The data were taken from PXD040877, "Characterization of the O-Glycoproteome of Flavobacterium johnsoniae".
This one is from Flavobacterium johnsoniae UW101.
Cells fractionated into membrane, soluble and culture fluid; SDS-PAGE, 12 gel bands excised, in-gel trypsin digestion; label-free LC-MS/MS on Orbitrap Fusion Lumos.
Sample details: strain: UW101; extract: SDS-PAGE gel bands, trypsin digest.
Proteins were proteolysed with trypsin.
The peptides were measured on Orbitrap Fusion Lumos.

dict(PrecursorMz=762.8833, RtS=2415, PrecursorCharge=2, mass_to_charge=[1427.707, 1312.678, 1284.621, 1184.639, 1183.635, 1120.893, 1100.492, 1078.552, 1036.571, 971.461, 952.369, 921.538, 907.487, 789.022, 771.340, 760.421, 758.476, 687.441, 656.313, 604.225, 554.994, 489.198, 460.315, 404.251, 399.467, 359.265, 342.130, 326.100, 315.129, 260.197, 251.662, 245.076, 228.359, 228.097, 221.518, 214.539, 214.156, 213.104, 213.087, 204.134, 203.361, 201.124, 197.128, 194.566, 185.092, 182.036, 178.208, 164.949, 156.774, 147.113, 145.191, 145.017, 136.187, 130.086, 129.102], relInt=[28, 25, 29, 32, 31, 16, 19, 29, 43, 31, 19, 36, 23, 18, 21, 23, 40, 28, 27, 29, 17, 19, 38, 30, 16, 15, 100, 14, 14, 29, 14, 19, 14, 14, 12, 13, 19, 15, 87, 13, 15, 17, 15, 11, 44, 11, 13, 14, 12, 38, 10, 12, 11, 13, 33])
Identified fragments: 147.113 = y1 +K | 260.197 = y2 +L | 359.265 = y3 +V | 460.315 = y4 +T | 687.441 = y6 +NI | 758.476 = y7 +A | 921.538 = y8 +Y | 1036.571 = y9 +D | 1183.635 = y10 +F | 1312.678 = y11 +E | 1427.707 = y12 +D | 213.087 = b2 +PD | 342.130 = b3 +E | 489.198 = b4 +F | 604.225 = b5 +D | 952.369 = b8 +YAN | 129.102 = y1-H2O | 130.086 = y1-NH3 | 185.092 = a2 | 201.124 = int. TV | 245.076 = int. DE | 1184.639 = y10 13C
Assignment: PDEFDYANITVLK [very high]
Elemental formula: C70H105N15O23
Calculated mass: 1523.7508 Da
Precursor mass error: +0.8 ppm
Explained intensity: 57%
Bond coverage: 12 of 12
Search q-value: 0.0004
Protein's organism: Flavobacterium johnsoniae
Observed mass: 1523.752 Da
Residues the ladder does not order: none